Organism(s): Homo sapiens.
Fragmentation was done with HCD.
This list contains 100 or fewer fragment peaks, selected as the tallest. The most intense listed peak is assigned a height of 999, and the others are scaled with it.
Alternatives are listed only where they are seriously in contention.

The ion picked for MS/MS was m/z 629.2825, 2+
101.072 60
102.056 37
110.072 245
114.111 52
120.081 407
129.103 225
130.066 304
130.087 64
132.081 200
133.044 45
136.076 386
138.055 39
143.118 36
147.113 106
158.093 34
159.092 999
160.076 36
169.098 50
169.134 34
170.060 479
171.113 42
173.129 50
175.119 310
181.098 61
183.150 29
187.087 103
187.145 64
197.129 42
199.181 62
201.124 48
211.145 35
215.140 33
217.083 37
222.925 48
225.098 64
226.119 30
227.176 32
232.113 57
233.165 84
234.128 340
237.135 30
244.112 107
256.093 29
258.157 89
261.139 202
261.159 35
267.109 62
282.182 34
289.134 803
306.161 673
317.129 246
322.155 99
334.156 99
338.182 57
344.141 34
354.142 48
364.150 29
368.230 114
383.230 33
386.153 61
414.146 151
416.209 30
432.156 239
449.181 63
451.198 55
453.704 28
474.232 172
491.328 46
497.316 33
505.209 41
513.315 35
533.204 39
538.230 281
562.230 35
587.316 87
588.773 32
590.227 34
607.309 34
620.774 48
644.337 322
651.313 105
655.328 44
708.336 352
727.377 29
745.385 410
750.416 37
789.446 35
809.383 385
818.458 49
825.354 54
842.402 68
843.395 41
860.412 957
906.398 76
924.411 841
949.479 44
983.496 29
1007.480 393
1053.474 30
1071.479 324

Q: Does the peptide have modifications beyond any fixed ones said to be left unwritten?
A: Yes. To report: oxidation on M9.

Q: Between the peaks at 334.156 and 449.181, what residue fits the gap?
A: Delta = 115.025; match: aspartate (D) (residue mass 115.027).

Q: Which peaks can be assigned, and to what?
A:
y1 +R 175.119
y2 +M[Oxidation] 322.155
y3 +E 451.198
y4 +S 538.230
y5 +L 651.313
y6 +G 708.336
y7 +T 809.383
y8 +D 924.411
y9 +F 1071.479
b2 +WF 334.156
b3 +D 449.181
y1-17 158.093
y2-64 258.157
y4-64 474.232
y5-64 587.316
y6-64 644.337
y7-64 745.385
y8-64 860.412
y8-18 906.398
y8-18(2+) 453.704
y9-64 1007.480
y9-18 1053.474
a2 306.161
precursor-17(2+) 620.774
internal FDT 364.150
immonium E 102.056
immonium F 120.081
immonium W 159.092

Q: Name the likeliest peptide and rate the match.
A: WFDTGLSEM[Oxidation]R, very high

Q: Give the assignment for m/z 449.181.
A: The m/z 449.181 peak is b3, meaning the first 3 residues (WFD), charge 1+.

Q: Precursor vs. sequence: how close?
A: The error is +0.7 ppm relative to the theoretical m/z of 629.2821.

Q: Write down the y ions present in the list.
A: y1, y2, y3, y4, y5, y6, y7, y8 and y9.